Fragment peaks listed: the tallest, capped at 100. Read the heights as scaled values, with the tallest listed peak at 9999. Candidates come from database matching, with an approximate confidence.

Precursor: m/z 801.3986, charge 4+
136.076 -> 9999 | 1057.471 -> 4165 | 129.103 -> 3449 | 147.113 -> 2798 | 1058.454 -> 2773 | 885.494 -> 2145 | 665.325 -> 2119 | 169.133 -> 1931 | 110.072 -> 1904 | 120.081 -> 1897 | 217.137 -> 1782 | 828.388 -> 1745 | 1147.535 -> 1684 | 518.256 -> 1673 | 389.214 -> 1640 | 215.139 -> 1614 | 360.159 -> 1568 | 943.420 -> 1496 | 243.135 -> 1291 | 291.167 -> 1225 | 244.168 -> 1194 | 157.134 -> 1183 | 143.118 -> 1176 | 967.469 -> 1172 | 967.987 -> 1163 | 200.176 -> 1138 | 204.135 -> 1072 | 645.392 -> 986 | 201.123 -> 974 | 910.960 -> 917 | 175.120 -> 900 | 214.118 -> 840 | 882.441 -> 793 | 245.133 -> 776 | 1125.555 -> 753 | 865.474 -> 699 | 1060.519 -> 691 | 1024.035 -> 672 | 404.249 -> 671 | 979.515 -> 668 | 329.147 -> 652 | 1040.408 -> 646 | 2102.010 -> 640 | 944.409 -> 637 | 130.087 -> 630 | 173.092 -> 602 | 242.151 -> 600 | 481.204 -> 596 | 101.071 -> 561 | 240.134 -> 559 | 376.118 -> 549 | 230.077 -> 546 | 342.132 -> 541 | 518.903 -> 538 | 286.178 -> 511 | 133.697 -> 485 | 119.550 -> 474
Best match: LMDEPEDKLPRPVGADLGLVNDYFEGGQK (prob. 90%)
Calculated mass: 3201.5652 Da; Cleavages seen: 11 of 28; Species: Bacillus subtilis; Residues the ladder does not order: L1-M2, E4-D16, L17-L19, G26-Q28
Fragment ions:
y1	147.11
y4	389.21
y5	518.26
y6	665.33
y7	828.39
y8	943.42
y9	1057.47
b2	245.13
b3	360.16
b16 2+	882.44
b19 2+	1024.04
y1-H2O	129.10
y1-NH3	130.09
a2	217.14
internal VN	214.12
internal ND	230.08
internal VND	329.15
internal DEP	342.13
internal MDE	376.12
imm Q	101.07
imm F	120.08
imm Y	136.08

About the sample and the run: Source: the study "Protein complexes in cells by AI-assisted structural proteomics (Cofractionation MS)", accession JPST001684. The sample originates from Bacillus subtilis subsp. subtilis str. 168. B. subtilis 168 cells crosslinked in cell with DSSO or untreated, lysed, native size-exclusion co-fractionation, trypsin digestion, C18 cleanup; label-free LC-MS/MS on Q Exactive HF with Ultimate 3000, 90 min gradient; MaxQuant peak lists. Recorded for this sample: strain: 168. The enzyme used for digestion was trypsin.